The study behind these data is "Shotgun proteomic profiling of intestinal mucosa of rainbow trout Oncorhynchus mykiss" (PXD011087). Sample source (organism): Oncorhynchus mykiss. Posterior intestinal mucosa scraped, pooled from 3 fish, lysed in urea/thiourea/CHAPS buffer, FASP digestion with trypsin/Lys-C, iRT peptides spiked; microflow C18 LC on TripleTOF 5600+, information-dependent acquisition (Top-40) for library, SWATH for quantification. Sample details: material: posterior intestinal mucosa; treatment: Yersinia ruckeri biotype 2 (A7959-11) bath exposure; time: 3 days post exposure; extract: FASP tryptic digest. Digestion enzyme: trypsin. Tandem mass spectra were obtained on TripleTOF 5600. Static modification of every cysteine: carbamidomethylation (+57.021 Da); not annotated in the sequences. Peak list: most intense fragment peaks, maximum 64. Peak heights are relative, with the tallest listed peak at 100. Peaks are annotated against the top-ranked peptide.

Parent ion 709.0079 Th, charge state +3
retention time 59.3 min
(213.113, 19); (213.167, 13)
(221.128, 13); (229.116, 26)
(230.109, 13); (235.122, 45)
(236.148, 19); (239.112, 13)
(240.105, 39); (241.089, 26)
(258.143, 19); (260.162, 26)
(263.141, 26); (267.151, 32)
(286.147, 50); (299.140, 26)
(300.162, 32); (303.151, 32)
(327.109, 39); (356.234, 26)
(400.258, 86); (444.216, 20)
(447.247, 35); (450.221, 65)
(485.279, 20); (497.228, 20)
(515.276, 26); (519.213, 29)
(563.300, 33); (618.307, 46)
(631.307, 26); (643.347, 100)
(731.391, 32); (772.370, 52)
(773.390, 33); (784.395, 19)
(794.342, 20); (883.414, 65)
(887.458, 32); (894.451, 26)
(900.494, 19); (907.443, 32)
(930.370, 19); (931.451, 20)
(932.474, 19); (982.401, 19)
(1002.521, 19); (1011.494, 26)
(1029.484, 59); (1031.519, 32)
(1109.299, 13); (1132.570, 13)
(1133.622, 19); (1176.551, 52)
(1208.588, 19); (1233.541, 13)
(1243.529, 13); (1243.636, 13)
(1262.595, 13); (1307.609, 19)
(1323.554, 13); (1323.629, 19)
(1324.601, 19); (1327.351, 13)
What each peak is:
  400.26 y4
  515.28 y5 +D
  258.14 y5++
  643.35 y7 +GA
  772.37 y8 +E
  1029.48 y10 +EQ
  1176.55 y11 +F
  1323.63 y12 +F
  444.22 b5
  883.41 y9-NH3
  1011.49 y10-H2O
  784.40 b9-H2O
  931.45 b10-H2O
Candidate peptides:
* GTGEVTGTVFFEQEGADGPVK [strong, 90%]
Elemental formula: C93H141N23O34
Calculated monoisotopic mass: 2124.0011 Da
Precursor mass error: +0.3 ppm
Explained intensity: 31%
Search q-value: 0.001
Residues whose order the peaks leave open: G1-V5, T6-V9, E12-Q13, G15-A16, G18-K21